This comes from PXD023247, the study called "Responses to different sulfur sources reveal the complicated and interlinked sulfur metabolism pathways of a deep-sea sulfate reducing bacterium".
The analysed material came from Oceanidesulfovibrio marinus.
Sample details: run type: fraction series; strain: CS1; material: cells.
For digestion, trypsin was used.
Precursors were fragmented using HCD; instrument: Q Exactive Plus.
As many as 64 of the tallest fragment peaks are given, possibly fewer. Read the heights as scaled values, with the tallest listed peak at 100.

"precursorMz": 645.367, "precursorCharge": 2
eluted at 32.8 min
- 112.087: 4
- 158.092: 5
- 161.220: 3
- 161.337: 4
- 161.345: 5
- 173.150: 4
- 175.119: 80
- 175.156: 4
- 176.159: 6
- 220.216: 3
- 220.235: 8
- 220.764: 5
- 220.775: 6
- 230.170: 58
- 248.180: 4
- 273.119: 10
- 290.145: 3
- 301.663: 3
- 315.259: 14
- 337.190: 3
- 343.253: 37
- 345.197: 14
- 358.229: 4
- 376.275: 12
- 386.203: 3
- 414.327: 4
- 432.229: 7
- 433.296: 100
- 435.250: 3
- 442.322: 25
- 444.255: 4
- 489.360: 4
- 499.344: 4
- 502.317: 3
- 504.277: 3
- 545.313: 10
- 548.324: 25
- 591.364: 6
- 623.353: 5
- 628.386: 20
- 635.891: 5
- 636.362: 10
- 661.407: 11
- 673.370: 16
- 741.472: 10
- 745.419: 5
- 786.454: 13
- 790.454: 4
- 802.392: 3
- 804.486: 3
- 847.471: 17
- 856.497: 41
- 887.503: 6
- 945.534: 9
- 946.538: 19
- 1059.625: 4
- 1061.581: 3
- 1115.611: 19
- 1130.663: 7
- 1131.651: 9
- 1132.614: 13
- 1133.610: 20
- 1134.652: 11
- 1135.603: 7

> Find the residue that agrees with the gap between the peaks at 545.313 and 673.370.
Between the peaks lies a gap of 128.057, matching glutamine (Q), for which the residue mass is 128.059.

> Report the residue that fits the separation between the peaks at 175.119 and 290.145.
Here the gap is 115.026, a match for aspartate (D) with its residue mass of 115.027.

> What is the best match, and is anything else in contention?
(+229.16)-DSIQLTLDR
Match confidence: 99%

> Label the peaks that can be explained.
y1	175.119
whole tag	230.170
b8	1115.611
b4	673.370
b1	345.197
b5	786.454
precursor-18^2+	636.362
b3	545.313
y2-17	273.119
y8	945.534
b2	432.229
b6	887.503
y6	745.419
y1-17	158.092
R-17 immonium	112.087
y3-17	386.203
y4	504.277
y2	290.145

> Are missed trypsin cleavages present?
None present.

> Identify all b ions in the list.
b1, b2, b3, b4, b5, b6 and b8.

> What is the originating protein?
HD domain-containing protein (E8L03_05645, A0ABX6NDX7), residues 91 to 99 (not unique: other genes encoding it, 1).